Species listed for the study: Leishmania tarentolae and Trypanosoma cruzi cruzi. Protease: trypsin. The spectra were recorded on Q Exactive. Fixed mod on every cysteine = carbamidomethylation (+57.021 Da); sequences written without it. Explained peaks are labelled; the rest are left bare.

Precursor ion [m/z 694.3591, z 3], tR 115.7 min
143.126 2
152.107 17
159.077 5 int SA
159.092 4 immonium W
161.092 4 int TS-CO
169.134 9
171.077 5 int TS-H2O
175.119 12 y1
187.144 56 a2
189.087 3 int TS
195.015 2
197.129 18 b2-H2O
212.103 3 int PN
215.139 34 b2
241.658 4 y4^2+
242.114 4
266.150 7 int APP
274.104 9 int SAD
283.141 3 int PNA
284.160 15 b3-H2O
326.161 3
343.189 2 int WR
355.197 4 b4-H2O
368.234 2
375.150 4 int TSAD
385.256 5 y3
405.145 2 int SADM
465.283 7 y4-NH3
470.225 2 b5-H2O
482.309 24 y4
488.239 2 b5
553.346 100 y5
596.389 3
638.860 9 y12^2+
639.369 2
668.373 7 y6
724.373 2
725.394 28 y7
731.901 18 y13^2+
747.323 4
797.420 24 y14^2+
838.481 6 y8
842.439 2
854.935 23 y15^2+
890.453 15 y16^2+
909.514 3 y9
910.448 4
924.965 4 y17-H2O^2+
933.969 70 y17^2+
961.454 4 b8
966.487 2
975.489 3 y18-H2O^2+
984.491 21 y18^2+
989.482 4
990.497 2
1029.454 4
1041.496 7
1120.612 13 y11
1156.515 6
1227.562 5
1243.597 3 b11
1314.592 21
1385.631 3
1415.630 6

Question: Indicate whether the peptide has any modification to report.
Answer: No, there is none to report.

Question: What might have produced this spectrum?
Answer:
* LTSADMWRPNALGDAPPLR 99%

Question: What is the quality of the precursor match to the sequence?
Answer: The deviation from the calculated m/z of 694.3581 is +1.5 ppm.

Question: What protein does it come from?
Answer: Large ribosomal subunit protein mL46 N-terminal domain-containing protein (LtaPh_0600300, A0A640KA56, Leishmania tarentolae), residues 231 to 249.

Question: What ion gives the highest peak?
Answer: Ion y5 is the peak at m/z 553.346: the last 5 residues (APPLR), charge 1+.

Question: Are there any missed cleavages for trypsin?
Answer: No.